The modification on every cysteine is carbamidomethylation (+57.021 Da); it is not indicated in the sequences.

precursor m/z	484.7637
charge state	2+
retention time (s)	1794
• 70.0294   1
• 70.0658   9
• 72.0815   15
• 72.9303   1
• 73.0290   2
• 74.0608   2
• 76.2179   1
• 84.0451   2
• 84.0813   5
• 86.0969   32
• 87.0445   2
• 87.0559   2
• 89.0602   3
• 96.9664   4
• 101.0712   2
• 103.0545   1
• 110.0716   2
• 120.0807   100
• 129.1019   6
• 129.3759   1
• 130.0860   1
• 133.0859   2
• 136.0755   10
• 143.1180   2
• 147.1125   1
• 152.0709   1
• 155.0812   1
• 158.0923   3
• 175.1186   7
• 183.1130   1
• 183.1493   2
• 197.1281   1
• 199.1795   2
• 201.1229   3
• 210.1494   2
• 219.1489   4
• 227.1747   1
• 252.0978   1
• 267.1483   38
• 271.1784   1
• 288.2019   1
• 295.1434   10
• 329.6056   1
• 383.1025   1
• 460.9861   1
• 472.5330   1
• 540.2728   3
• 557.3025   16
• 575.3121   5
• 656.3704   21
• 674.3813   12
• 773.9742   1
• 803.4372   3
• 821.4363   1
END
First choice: FFKEEIR - 0.85
Calculated monoisotopic mass: 967.5127 Da; Mass error: +0.1 ppm; Matched intensity: 66%; Backbone bonds with an ion: 3 of 6; Protein match: Divergent protein kinase domain 2B (Dipk2b, Q8C3I9); Protein positions: 74-80; Observed mass: 967.513 Da; Order not shown by the fragments: K3-E5
Explained peaks: [(175.1186, "y1"), (288.2019, "y2"), (674.3813, "y5"), (295.1434, "b2"), (158.0923, "y1-17"), (271.1784, "y2-17"), (656.3704, "y5-18"), (803.4372, "y6-18"), (267.1483, "a2"), (84.0451, "E-18 immonium"), (84.0813, "K-17 immonium"), (86.0969, "L/I immonium"), (120.0807, "F immonium")]

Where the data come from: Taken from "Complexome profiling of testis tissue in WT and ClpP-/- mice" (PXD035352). Derived from Mus musculus. The study asks how loss of the mitochondrial matrix peptidase CLPP (model of Perrault syndrome) affects assembly and stability of mitochondrial protein complexes. Mitochondria from testis of one wild-type and one ClpP-/- mouse (8 weeks) were separated by blue native gel electrophoresis, and each lane was cut into fractions analysed by LC-MS/MS (complexome profiling). Experimental condition: run type: fraction series; material: testis mitochondria; genotype: ClpP knockout; extract: digitonin-solubilised mitochondrial complexes, blue native gel slice. Digestion enzyme: trypsin. Precursors were fragmented using HCD; instrument: Q Exactive.